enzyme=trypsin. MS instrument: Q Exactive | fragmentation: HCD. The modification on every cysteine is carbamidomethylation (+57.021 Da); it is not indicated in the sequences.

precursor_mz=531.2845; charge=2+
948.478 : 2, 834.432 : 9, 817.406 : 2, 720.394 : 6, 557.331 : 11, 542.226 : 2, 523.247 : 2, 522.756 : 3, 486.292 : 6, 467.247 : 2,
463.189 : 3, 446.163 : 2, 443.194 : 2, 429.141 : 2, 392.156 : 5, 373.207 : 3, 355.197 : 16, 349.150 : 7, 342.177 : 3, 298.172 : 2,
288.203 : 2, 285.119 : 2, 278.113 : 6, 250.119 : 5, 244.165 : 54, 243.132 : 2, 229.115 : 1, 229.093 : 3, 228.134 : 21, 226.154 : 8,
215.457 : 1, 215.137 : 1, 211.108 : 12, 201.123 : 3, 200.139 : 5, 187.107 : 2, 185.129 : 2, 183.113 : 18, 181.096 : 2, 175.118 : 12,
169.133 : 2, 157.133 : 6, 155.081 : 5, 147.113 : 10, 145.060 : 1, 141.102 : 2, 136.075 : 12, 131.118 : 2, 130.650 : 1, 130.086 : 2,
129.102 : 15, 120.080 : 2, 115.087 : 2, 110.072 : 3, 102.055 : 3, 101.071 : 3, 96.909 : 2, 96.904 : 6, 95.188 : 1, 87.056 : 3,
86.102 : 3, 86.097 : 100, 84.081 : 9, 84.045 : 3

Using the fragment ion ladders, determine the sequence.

Precursor (2+) at m/z 531.2845: neutral mass 1060.554 Da.

y series, read from the C-terminus, starting from water plus a proton (19.018):
y1 147.113: +128.095 = K
y2 244.165: +97.052 = P
y3 373.207: +129.042 = E
y4 486.292: +113.085 = L/I
y5 557.331: +71.039 = A
y6 720.394: +163.063 = Y
y7 834.432: +114.038 = N
y8 948.478: +114.046 = N
Between the last y ion and the whole peptide (MH+): 113.08 = L/I

Beginning at a proton (1.007), read the b ions from the N-terminus:
b2 228.134: +227.127 = a gap that may be A + R, or L/I + N, or Q + V (this step gives no order)
b3 342.177: +114.043 = N

The peptide that matches is LNNYAIEPK, with a calculated mass of 1060.555 Da. Telling L from I takes more than these masses.

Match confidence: very strong
Peak identities: imm. E-H2O 84.045, imm. K-NH3 84.081, imm. L/I 86.097, imm. N 87.056, imm. E 102.055, y1-H2O 129.102, y1-NH3 130.086, imm. Y 136.075, y1 147.113, AI-CO internal 157.133, AI internal 185.129, a2 200.139, b2-NH3 211.108, IE-CO internal 215.137, y2-H2O 226.154, b2 228.134, NN internal 229.093, IE internal 243.132, y2 244.165, NY-CO internal 250.119, NY internal 278.113, b3 342.177, NYA internal 349.150, y3-H2O 355.197, y3 373.207, NNY internal 392.156, y4 486.292, y5 557.331, y6 720.394, y7-NH3 817.406, y7 834.432, y8 948.478